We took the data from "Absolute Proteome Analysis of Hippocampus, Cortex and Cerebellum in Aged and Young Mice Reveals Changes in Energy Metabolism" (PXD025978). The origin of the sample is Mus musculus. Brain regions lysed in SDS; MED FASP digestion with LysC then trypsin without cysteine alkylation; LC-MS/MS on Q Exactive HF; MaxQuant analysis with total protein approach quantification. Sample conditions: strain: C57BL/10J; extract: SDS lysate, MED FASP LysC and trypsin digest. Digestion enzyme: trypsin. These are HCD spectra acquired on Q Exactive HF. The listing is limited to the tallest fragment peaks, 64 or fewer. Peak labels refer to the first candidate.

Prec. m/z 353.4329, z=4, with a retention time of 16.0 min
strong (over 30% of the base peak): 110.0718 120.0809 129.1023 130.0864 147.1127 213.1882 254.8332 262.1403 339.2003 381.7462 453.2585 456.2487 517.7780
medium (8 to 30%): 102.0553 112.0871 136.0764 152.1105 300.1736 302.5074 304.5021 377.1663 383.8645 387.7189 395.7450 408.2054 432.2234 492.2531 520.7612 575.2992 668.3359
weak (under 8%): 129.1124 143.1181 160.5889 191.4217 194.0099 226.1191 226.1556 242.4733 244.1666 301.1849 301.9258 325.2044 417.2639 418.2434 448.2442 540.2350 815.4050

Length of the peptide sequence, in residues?
The peptide has 12 residues.

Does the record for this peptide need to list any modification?
The answer is no.

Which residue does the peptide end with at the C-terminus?
It is lysine (K).

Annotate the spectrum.
147.1127 = y1+ +K; 262.1403 = y2+ +D; 377.1663 = y3+ +D; 339.2003 = b6++; 395.7450 = b7++ +I; 453.2585 = b8++ +D; 302.5074 = b8+++; 517.7780 = b9++ +E; 575.2992 = b10++ +D; 383.8645 = b10+++; 129.1023 = y1-H2O+; 130.0864 = y1-NH3+; 102.0553 = E immonium; 110.0718 = H immonium; 112.0871 = R-NH3 immonium; 129.1124 = R immonium

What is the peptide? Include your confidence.
HRGRIGIDEDDK (99%)